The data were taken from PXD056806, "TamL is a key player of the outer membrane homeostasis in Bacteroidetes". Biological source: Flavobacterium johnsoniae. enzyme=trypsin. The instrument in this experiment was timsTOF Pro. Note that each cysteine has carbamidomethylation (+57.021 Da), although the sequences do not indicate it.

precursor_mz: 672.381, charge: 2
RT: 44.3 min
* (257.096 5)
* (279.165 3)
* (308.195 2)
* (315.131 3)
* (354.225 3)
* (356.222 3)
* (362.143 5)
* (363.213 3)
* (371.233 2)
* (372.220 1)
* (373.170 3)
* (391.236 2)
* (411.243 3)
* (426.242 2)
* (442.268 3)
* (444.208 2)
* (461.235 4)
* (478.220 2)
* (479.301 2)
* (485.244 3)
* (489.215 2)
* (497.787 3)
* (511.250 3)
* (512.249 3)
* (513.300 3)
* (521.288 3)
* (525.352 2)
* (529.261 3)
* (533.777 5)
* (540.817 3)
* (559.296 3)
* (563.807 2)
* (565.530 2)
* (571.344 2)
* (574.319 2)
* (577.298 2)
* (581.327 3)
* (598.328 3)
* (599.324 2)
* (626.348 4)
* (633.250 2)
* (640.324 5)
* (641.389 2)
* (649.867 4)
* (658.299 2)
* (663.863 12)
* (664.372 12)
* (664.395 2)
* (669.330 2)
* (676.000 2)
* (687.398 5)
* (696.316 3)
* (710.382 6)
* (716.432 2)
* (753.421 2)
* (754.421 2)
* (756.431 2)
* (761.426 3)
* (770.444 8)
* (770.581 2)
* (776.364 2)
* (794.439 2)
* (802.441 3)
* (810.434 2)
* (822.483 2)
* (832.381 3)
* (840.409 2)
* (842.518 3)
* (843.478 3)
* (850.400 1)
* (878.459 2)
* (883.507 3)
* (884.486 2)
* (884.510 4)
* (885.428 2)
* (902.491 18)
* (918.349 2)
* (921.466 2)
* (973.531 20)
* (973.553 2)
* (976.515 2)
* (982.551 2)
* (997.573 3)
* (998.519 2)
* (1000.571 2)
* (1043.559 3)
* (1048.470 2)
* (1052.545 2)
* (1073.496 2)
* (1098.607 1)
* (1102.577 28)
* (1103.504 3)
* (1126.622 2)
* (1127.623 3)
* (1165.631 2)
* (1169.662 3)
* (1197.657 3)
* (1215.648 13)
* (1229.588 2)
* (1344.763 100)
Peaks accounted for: [(1102.577, "y10+"), (973.531, "y9+"), (902.491, "y8+"), (1215.648, "y11+"), (663.863, "prec-NH3++"), (770.444, "b7+"), (640.324, "b6-NH3+"), (687.398, "y6+"), (461.235, "y4+"), (1197.657, "b11+"), (442.268, "b4+"), (315.131, "int NEA"), (997.573, "b9+"), (599.324, "b11++"), (371.233, "b3+"), (574.319, "y5+"), (444.208, "y4-NH3+"), (563.807, "b10++"), (884.486, "y8-H2O+"), (753.421, "b7-NH3+"), (1126.622, "b10+")]
Top candidate: KLEATNLLNEAK
ID confidence: near certain, 99%
Modifications: none; Theoretical neutral mass: 1342.7456 Da; Share of listed intensity explained: 31%; Protein's organism: Flavobacterium johnsoniae; Order not shown by the fragments: T5-N6